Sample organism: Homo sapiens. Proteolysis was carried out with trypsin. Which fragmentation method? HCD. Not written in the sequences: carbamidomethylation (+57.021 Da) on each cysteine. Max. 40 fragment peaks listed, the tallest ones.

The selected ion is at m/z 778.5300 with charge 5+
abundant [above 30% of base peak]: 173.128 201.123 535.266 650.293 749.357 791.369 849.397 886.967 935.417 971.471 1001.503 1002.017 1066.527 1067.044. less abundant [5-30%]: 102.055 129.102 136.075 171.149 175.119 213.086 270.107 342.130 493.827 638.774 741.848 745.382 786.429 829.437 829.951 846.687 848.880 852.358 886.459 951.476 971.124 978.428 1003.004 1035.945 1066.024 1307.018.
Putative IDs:
* KVDVDEYDENKFVDEEDGGDGQ(deam)AGPDEGEVDSCLR (prob. 45%)
* KVDVDEYDENKFVDEEDGGDGQAGPDEGEVDSCLR isolated at M+1 (prob. 40%)
* something else (prob. 15%)
From protein: Actin-related protein 2/3 complex subunit 5 (ARPC5, O15511)
Residues: 13-47
Taxon: Homo sapiens
Peak assignments (best match):
- imm. E, 102.06
- imm. Y, 136.08
- y1, 175.12
- int. GPD, 270.11
- int. PDE, 342.13
- y4, 535.27
- y11^2+, 638.77
- y5, 650.29
- b12^2+, 741.85
- y6, 749.36
- b13^2+, 791.37
- b14^2+, 848.88
- b7, 849.40
- y8, 935.42
- b24^2+, 1307.02